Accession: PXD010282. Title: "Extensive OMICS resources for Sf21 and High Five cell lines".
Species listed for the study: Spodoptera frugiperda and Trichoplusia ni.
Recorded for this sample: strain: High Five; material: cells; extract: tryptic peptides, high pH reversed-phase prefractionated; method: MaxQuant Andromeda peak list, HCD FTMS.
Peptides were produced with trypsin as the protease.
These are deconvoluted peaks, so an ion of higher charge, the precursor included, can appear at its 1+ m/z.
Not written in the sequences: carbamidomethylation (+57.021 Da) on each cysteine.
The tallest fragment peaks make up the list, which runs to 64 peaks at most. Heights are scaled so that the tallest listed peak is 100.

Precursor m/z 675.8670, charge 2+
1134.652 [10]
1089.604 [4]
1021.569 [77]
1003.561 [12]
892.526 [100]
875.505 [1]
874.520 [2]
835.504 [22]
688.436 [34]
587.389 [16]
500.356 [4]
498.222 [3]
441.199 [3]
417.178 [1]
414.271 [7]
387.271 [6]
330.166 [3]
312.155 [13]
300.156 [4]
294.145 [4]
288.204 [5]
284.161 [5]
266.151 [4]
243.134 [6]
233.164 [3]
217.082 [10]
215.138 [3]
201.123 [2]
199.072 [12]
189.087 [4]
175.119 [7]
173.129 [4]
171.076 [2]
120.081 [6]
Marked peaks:
175.119 → y1 +R
288.204 → y2 +L
387.271 → y3 +V
500.356 → y4 +I
587.389 → y5 +S
688.436 → y6 +T
835.504 → y7 +F
892.526 → y8 +G
1021.569 → y9 +E
1134.652 → y10 +I
217.082 → b2 +ES
330.166 → b3 +I
874.520 → y8-H2O
875.505 → y8-NH3
1003.561 → y9-H2O
199.072 → b2-H2O
312.155 → b3-H2O
441.199 → b4-H2O
498.222 → b5-H2O
189.087 → a2
173.129 → internal-SI-CO
201.123 → internal-SI
215.138 → internal-IE-CO
243.134 → internal-IE
300.156 → internal-IEG
120.081 → imm. F
Sequence: ESIEGFTSIVLR, 0.99
Mods: none
Formula: C60H99N15O20
Calculated monoisotopic mass: 1349.7191 Da
Intensity explained: 92%
Bonds covered: 10 of 11
Organism: Trichoplusia ni
Observed mass: 1349.719 Da
Order not shown by the fragments: E1-S2